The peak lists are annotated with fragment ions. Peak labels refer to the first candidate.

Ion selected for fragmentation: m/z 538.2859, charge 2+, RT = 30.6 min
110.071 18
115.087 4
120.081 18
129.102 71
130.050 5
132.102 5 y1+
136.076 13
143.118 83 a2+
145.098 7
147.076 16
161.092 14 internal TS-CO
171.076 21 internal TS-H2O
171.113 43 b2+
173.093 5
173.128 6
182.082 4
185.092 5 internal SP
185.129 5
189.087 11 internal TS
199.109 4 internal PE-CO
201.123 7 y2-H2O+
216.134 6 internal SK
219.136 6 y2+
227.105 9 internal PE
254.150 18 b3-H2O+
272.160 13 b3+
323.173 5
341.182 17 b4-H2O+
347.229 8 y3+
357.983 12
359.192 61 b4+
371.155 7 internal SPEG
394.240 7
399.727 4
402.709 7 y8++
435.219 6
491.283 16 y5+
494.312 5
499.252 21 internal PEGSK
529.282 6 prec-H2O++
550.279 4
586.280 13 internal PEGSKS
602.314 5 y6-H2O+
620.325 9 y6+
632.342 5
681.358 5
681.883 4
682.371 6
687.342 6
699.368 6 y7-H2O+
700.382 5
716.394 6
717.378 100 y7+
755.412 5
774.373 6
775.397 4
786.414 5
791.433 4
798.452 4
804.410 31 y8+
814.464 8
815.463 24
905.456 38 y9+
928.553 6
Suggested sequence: GITSPEGSKSI [99%]
Chemical formula: C45H78N12O18
Calculated monoisotopic mass: 1074.5557 Da
Precursor mass error: +1.4 ppm
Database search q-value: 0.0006
Protein: Protein phosphatase methylesterase 1 (PPME1, Q9Y570)
Protein positions: 240-250
Organism: Homo sapiens
Measured neutral mass: 1074.557 Da
Residues whose order the peaks leave open: G1-I2, G7-S8

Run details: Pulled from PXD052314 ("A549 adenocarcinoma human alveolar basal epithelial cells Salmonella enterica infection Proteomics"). The study's record names Escherichia coli and Homo sapiens. The sample: strain: A549; material: cells. These peptides were analyzed without prior protease digestion. Instrument = Orbitrap Exploris 480; fragmentation = HCD.